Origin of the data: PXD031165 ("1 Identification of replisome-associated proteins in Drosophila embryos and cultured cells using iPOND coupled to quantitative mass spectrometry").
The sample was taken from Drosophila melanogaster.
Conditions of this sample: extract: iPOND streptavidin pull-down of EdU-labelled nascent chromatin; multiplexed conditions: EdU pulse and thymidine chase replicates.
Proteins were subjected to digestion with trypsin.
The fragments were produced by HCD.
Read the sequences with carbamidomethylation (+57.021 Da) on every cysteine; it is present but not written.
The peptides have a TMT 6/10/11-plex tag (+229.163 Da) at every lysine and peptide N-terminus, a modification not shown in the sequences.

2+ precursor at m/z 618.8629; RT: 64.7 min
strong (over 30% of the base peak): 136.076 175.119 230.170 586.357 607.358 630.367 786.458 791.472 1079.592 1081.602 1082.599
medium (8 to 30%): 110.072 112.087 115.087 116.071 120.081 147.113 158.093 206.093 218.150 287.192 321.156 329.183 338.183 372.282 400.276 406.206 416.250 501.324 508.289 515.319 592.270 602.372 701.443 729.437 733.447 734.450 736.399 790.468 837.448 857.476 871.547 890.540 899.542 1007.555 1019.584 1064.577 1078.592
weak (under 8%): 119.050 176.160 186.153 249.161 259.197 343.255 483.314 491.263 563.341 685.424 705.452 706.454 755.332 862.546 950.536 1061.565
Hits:
1. GLTEVGLYR | 0.99
PTMs: only the fixed ones
Explained intensity: 52%
Cleavages seen: 8 of 8
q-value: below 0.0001
Species: Drosophila melanogaster
Order taken from the database: none
Peak labels:
y1	175.119
y2	338.183
y4	508.289
y5	607.358
y6	736.399
y7	837.448
y8	950.536
b1	287.192
b2	400.276
b3	501.324
b4	630.367
b5	729.437
b6	786.458
b7	899.542
y1-NH3	158.093
y2-NH3	321.156
y4-NH3	491.263
b3-H2O	483.314
a1	259.197
a2	372.282
a4	602.372
a5	701.443
a7	871.547
R-NH3 immonium	112.087
Y immonium	136.076
intact tag	230.170